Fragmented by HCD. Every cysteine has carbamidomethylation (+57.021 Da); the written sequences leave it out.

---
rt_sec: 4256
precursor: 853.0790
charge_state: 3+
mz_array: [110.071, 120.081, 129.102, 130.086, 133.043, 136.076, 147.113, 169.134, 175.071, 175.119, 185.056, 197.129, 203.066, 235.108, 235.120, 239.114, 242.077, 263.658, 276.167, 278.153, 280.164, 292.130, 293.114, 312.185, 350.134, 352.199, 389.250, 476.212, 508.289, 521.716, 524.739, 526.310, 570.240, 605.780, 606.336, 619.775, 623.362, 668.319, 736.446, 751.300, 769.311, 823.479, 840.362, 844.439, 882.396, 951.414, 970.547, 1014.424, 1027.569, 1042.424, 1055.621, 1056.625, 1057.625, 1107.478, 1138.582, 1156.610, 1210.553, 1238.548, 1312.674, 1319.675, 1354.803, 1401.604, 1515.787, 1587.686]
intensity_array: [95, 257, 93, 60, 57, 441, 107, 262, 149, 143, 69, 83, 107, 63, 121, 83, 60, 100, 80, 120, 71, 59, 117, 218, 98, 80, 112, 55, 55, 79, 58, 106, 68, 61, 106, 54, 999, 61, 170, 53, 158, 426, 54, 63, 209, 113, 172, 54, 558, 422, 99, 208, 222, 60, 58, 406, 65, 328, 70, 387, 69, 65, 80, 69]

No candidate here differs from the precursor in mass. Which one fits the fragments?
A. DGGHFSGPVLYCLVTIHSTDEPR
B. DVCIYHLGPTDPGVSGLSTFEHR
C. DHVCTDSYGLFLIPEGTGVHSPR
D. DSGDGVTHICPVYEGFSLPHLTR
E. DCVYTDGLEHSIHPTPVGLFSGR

Answer: D
How many b and y ions does each candidate match? 1 for A, 1 for B, 1 for C, 24 for D and 1 for E.

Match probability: 99%
Interpreted peaks:
- immonium H, 110.071
- immonium F, 120.081
- immonium C(cam), 133.043
- immonium Y, 136.076
- int PV-CO, 169.134
- a2, 175.071
- y1, 175.119
- b2-H2O, 185.056
- int PV, 197.129
- b2, 203.066
- int FS, 235.108
- int PH, 235.120
- int TH, 239.114
- b3-H2O, 242.077
- y4²⁺, 263.658
- y2, 276.167
- int GFS, 292.130
- int YE, 293.114
- y5²⁺, 312.185
- int YEG, 350.134
- int THI, 352.199
- y3, 389.250
- b10²⁺, 521.716
- y4, 526.310
- b11²⁺, 570.240
- y5-NH3, 606.336
- b12²⁺, 619.775
- y5, 623.362
- y6, 736.446
- b8-H2O, 751.300
- b8, 769.311
- y7, 823.479
- b9, 882.396
- y8, 970.547
- a10, 1014.424
- y9, 1027.569
- b10, 1042.424
- y10, 1156.610
- a12, 1210.553
- b12, 1238.548
- y11, 1319.675
- b13, 1401.604
- y13, 1515.787
- b15, 1587.686